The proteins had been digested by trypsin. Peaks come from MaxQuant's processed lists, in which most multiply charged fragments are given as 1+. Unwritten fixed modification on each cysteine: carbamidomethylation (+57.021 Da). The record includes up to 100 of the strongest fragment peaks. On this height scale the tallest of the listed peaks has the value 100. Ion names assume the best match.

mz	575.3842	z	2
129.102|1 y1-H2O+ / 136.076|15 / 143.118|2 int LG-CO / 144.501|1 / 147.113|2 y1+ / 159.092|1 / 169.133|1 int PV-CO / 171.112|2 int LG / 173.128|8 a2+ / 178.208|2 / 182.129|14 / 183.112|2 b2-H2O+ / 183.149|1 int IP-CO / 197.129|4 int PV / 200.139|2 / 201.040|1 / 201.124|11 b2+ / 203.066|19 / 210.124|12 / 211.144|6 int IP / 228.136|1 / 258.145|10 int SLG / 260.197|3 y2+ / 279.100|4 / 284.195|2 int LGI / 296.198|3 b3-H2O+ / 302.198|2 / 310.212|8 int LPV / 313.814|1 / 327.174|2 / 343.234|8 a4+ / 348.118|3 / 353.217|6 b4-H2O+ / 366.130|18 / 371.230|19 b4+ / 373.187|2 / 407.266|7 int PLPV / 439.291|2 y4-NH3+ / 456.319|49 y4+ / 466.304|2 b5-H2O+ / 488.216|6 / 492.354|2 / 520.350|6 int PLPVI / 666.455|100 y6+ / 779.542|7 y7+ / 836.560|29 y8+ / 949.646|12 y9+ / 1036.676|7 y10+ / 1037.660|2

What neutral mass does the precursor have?
Evaluating 2 × (m/z − 1.00728) gives 1148.754 Da.

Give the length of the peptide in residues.
Its length is 11 residues.

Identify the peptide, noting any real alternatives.
LSLGIPLPVIK
Confidence in the match: 99%
Lower-ranked matches: n/a

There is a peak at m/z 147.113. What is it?
Peak at m/z 147.113, assigned y1+: the last residue (K), charge 1+.

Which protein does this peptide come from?
Beta-galactosidase (LOC113504558, A0A7E5WQU6, Trichoplusia ni), residues 1399 to 1409 (shared; other genes: 1).

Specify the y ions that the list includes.
y1, y2, y4, y6, y7, y8, y9 and y10.